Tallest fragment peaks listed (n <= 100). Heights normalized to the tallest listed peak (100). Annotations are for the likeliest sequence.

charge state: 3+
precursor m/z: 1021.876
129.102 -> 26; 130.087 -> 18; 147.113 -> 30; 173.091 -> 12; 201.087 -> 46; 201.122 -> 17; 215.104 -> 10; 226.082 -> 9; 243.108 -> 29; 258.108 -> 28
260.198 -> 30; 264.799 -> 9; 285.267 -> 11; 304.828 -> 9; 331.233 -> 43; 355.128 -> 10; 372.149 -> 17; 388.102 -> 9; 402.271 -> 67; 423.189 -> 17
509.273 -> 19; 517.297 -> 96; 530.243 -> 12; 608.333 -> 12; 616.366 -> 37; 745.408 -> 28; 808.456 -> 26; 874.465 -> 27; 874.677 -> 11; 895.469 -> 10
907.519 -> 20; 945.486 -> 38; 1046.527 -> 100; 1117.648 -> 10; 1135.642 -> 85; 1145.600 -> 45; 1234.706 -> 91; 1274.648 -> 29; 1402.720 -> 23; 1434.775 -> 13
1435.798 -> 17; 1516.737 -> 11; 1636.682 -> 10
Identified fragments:
ion	m/z
y1	147.113
y2	260.198
y3	331.233
y4	402.271
y5	517.297
y6	616.366
y7	745.408
y8	874.465
y9	945.486
y10	1046.527
y11	1145.600
y12	1274.648
y13	1402.720
y14	1516.737
b5	509.273
b6	608.333
b8	808.456
b9	907.519
b11	1135.642
b12	1234.706
b14	1434.775
y1-H2O	129.102
y1-NH3	130.087
int(TA)	173.091
int(AE)	201.087
int(SL)	201.122
int(VD)	215.104
int(NQ)	243.108
int(QE)	258.108
int(NQE)	372.149
Candidate peptides:
- VPTPNVSLVDLVAELNQEVTAEEVN[Deamidated]AALK [almost certain]
PTMs: deamidation on N25; Elemental formula: C134H223N33O48; Calculated mass: 3062.6023 Da; Matched intensity: 88%; Backbone bonds with an ion: 21 of 28; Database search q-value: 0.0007; Organism: Bacillus subtilis; Measured neutral mass: 3062.606 Da; Order not shown by the fragments: V1-N5, S7-L8, D10-L11, A13-E14

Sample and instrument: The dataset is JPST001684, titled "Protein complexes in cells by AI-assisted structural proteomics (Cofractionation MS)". The origin of the sample is Bacillus subtilis subsp. subtilis str. 168. Conditions of this sample: strain: 168. Digestion of the proteins employed trypsin. The mass spectrometer used for acquisition was Q Exactive.